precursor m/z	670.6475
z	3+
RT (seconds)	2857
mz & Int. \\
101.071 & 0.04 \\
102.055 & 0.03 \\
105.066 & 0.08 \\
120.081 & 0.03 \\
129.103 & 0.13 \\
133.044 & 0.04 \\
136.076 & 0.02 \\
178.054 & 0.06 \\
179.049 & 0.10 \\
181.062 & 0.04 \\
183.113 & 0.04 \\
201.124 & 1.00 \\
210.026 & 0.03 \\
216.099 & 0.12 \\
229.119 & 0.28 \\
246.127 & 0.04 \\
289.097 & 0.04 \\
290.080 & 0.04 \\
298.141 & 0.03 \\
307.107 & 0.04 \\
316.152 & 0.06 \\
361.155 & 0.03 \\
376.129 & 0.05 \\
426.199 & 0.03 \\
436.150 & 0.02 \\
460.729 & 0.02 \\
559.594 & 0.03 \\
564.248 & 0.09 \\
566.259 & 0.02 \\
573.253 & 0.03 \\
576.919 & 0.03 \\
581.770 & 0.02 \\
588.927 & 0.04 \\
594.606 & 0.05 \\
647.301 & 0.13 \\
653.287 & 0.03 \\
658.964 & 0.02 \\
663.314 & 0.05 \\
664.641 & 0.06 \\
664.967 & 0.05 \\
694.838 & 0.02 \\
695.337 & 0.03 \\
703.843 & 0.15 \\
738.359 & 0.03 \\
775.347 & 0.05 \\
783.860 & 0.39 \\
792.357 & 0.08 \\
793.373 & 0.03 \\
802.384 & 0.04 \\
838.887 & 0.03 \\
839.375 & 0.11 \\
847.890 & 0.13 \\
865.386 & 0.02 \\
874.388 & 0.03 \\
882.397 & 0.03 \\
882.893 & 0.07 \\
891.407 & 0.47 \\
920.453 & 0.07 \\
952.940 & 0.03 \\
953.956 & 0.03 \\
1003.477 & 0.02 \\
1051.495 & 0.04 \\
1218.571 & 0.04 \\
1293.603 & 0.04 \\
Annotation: 179.049 = y1 +C[Carbamidomethyl], 307.107 = y2 +Q, 436.150 = y3 +E, 564.248 = y4 +K, 663.314 = y5 +V, 792.357 = y6 +E, 920.453 = y7 +K, 460.729 = y7++, 1051.495 = y8 +M, 1293.603 = y10 +NQ, 647.301 = y10++, 703.843 = y11++ +I, 783.860 = y12++ +C[Carbamidomethyl], 847.890 = y13++ +Q, 891.407 = y14++ +S, 594.606 = y14+++, 229.119 = b2 +DL, 316.152 = b3 +S, 1218.571 = b10, 289.097 = y2-H2O, 290.080 = y2-NH3, 581.770 = y9-NH3++, 694.838 = y11-H2O++, 695.337 = y11-NH3++, 775.347 = y12-NH3++, 838.887 = y13-H2O++, 839.375 = y13-NH3++, 882.397 = y14-H2O++, 882.893 = y14-NH3++, 298.141 = b3-H2O, 426.199 = b4-H2O, 201.124 = a2, 664.641 = p-H2O+++, 664.967 = p-NH3+++, 216.099 = int(SQ), 376.129 = int(SQC[Carbamidomethyl]), 101.071 = Imm-Q, 102.055 = Imm-E, 133.044 = Imm-C(cam)
Peptide matches:
* DLSQC[Carbamidomethyl]INQMKEVKEQC[Carbamidomethyl] (0.90)
Modifications: carbamidomethylation on C5 and carbamidomethylation on C16; Calculated monoisotopic mass: 2008.9016 Da; Intensity explained: 82%; Protein match: Golgi membrane protein 1 (GOLM1, Q8NBJ4); Location: 155-170; Residues whose order the peaks leave open: D1-L2, N7-Q8

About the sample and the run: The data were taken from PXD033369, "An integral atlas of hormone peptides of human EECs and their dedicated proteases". The sample analysed here came from Homo sapiens. Sample conditions: genotype: wild type. The peptides under study were measured in the absence of a protease digestion step. Run on Orbitrap Exploris 480.